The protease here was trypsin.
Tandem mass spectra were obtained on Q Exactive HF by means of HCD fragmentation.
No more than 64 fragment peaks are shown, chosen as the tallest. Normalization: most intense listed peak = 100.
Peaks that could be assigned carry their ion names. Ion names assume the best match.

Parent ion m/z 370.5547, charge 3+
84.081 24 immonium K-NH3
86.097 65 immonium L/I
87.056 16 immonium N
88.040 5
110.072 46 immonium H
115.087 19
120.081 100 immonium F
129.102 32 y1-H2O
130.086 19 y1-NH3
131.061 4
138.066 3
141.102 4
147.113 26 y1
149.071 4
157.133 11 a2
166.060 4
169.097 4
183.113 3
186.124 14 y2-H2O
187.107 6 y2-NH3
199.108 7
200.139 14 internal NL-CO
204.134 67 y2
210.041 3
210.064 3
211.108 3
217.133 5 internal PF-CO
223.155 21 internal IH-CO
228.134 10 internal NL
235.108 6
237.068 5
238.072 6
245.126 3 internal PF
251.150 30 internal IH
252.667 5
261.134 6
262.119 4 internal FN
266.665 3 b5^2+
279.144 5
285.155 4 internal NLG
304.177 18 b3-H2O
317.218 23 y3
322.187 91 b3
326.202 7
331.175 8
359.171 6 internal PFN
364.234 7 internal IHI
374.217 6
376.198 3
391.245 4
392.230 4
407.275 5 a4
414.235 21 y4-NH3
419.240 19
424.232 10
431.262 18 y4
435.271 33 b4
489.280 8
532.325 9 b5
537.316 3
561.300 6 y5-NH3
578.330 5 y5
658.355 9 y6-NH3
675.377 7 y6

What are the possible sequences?
AIHIPFNLGK (99%)

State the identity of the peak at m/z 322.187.
The peak at m/z 322.187 is b3: the first 3 residues (AIH), charge 1+.

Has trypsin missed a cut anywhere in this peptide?
Count: 0.

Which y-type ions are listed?
y1, y2, y3, y4, y5 and y6.